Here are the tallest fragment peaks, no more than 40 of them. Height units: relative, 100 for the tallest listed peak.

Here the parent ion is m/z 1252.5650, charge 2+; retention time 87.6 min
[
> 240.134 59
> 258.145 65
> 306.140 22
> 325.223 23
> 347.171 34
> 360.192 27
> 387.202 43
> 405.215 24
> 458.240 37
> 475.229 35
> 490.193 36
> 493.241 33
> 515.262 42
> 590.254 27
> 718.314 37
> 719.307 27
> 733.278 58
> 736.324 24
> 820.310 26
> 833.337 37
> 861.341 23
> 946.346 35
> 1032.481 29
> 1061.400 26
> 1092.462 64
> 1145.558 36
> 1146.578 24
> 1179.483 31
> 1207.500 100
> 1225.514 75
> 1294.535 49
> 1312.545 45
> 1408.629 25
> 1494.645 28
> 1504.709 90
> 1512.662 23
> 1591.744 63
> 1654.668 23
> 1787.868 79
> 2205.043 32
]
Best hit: IGSIFGAWC[Carbamidomethyl]SLSPNYDQDGAW[Dioxidation]K - outside chance, 30%; alternatively something unlisted - favoured, 70%
Neutral mass: 2503.115 Da
Peak annotations:
1207.500 y(10)-18
1225.514 y(10)
258.145 b(3)
240.134 b(3)-18
733.278 PNYDQD internal
1294.535 y(11)-18
1312.545 y(11)
833.337 y(7)-18
718.314 y(6)-18
490.193 PNYD internal
475.229 y(4)-18
347.171 y(2)-18
493.241 y(4)
1494.645 y(13)-18
590.254 y(5)-18
719.307 y(6)-17
736.324 y(6)
405.215 GSIF internal
1512.662 y(13)
1654.668 y(14)-18

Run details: Species of origin: Ovis aries. Sample conditions: strain: hair sheep. Protease for the digest: trypsin. Spectra from Q Exactive Plus.